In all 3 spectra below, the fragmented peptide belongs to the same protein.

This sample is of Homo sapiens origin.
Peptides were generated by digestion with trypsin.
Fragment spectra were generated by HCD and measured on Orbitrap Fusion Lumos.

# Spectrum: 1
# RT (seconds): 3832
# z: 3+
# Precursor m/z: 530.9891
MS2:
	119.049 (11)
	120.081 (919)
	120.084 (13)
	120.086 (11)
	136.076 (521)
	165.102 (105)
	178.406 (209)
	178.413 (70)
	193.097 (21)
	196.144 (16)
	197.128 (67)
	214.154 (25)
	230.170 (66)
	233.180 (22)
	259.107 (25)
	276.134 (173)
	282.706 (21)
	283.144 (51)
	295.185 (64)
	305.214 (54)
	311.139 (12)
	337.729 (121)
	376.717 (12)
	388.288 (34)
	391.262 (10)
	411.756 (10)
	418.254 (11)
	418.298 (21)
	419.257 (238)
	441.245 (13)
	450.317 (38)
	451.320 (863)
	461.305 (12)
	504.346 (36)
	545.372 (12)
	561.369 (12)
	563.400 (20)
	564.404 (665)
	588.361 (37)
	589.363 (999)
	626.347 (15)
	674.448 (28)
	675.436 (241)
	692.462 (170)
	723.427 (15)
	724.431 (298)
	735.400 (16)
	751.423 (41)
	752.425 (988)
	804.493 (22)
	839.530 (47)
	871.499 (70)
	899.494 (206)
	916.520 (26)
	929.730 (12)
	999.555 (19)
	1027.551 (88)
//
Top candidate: (+304.21)-NLGYFQLK(+304.21), very strong
Matched peaks: 120.081 = imm(F); 136.076 = imm(Y); 276.134 = internal-FQ; 282.706 = y2^2; 283.144 = internal-YF-CO; 305.214 = whole tag; 311.139 = internal-YF; 391.262 = a1; 411.756 = y4-NH3^2; 419.257 = b1; 451.320 = y1; 504.346 = a2; 561.369 = a3; 564.404 = y2; 589.363 = b3; 674.448 = y3-H2O; 675.436 = y3-NH3; 692.462 = y3; 724.431 = a4; 735.400 = b4-NH3; 752.425 = b4; 839.530 = y4; 871.499 = a5; 899.494 = b5; 999.555 = a6; 1027.551 = b6

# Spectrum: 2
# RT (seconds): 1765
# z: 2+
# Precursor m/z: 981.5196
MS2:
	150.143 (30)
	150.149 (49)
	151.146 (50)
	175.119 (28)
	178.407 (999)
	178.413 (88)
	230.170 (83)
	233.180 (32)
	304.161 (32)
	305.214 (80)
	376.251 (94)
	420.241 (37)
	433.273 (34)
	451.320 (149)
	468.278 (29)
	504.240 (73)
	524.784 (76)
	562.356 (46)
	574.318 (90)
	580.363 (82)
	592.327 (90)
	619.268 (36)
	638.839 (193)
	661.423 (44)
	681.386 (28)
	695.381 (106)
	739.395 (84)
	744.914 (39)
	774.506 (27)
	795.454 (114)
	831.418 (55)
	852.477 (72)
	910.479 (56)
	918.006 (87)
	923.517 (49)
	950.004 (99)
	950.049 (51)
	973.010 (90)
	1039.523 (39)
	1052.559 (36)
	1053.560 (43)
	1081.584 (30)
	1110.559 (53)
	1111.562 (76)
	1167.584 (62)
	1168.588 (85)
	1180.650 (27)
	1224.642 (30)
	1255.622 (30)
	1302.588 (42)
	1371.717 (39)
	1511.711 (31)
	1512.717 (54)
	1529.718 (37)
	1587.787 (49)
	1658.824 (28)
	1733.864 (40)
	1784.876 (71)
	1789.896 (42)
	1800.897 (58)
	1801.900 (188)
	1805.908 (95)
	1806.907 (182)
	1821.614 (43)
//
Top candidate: (+304.21)-ASEFLAEDSQEK(+304.21), very strong
Matched peaks: 305.214 = whole tag; 376.251 = b1; 451.320 = y1; 562.356 = y2-H2O; 574.318 = b3-H2O; 580.363 = y2; 592.327 = b3; 739.395 = b4; 795.454 = y4; 852.477 = b5; 910.479 = y5; 923.517 = b6; 973.010 = prec-NH3^2; 1039.523 = y6; 1052.559 = b7; 1053.560 = b7 13C; 1110.559 = y7; 1167.584 = b8; 1168.588 = b8 13C; 1511.711 = b11; 1512.717 = b11 13C

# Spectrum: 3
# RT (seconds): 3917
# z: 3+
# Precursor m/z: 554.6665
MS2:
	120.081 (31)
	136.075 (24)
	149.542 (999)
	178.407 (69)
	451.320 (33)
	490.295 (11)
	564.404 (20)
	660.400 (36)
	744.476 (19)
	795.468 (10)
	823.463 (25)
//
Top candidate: (+304.21)-ANLGYFQLK(+304.21), strong
Matched peaks: 120.081 = imm(F); 136.075 = imm(Y); 451.320 = y1; 490.295 = b2; 564.404 = y2; 660.400 = b4; 795.468 = a5; 823.463 = b5

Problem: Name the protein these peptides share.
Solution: UDP-glucose:glycoprotein glucosyltransferase 1 (UGGT1, Q9NYU2).